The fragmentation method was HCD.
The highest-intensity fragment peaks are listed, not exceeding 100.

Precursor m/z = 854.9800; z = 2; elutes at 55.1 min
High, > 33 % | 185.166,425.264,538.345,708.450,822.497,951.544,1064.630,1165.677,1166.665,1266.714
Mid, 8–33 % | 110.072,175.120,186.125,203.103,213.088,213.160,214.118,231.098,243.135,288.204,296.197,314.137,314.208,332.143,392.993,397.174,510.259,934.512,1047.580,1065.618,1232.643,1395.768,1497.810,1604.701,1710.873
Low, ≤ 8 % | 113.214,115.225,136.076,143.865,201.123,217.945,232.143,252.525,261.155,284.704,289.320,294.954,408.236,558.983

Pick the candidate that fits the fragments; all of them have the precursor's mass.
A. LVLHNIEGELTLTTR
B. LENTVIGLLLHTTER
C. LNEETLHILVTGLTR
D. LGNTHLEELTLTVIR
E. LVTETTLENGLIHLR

Answer: E
How many b and y ions match? 2 for A, 2 for B, 1 for C, 2 for D and 13 for E.

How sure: very strong
Identified fragments:
mz,ion
110.072,immonium H
175.120,y1
185.166,a2
201.123,VT internal
203.103,TT internal
213.088,TE-H2O internal
213.160,b2
231.098,TE internal
243.135,LE internal
288.204,y2
296.197,b3-H2O
314.208,b3
408.236,y3-NH3
425.264,y3
538.345,y4
708.450,y6
822.497,y7
934.512,y8-NH3
951.544,y8
1064.630,y9
1165.677,y10
1266.714,y11
1395.768,y12